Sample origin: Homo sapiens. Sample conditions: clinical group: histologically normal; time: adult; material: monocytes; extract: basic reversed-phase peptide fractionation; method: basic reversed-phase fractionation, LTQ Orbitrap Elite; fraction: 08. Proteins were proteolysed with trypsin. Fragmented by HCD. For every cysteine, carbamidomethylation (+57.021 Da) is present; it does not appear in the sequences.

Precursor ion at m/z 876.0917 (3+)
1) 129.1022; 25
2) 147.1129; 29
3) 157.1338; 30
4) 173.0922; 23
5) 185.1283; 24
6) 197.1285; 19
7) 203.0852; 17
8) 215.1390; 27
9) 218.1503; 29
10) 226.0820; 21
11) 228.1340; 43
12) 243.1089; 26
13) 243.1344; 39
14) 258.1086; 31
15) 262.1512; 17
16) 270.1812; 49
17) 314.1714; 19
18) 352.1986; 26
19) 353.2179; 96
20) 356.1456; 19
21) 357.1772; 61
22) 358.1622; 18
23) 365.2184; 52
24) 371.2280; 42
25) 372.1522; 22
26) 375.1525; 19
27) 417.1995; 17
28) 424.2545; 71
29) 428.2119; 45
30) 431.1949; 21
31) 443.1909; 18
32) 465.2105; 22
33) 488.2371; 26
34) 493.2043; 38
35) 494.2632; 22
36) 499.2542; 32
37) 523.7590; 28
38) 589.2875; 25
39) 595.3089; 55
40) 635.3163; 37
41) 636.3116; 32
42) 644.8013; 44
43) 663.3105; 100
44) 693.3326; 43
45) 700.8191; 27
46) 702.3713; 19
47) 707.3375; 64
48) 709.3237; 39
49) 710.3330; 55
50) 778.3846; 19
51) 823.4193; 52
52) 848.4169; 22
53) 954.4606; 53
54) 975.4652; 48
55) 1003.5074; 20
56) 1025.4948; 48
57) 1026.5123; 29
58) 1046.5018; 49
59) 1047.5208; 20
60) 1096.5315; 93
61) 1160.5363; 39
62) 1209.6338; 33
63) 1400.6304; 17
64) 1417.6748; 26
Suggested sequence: (carb)-ALEAAHGPGQANQEIAAMIDTEFAK
Estimated confidence: 99%
Formula: C112H176N32O39S | Calculated mass: 2625.2493 Da | Intensity explained: 61% | Cleavages seen: 21 of 24 | Stretches of unproven order: A1-L2, P8-Q10
Labelled peaks: y10 = 1096.5315; b3 = 357.1772; y5 = 595.3089; y6 = 710.3330; y8 = 954.4606; y7 = 823.4193; y3 = 365.2184; b11 = 1046.5018; b10 = 975.4652; y9 = 1025.4948; b4 = 428.2119; b13(2+) = 644.8013; b2 = 228.1340; b7 = 693.3326; b12 = 1160.5363; int LE = 243.1344; b14(2+) = 709.3237; y11 = 1209.6338; b6 = 636.3116; b5 = 499.2542; int QE = 258.1086; int IA-CO = 157.1338; y1 = 147.1129; y2 = 218.1503; b11(2+) = 523.7590; int LE-CO = 215.1390; b14-NH3(2+) = 700.8191; b10(2+) = 488.2371; int NQ = 243.1089; y1-H2O = 129.1022; int IA = 185.1283; y4 = 494.2632; int NQE = 372.1522; int AMID = 431.1949; int LEA = 314.1714; int ANQE = 443.1909; int AM = 203.0852; b14-NH3 = 1400.6304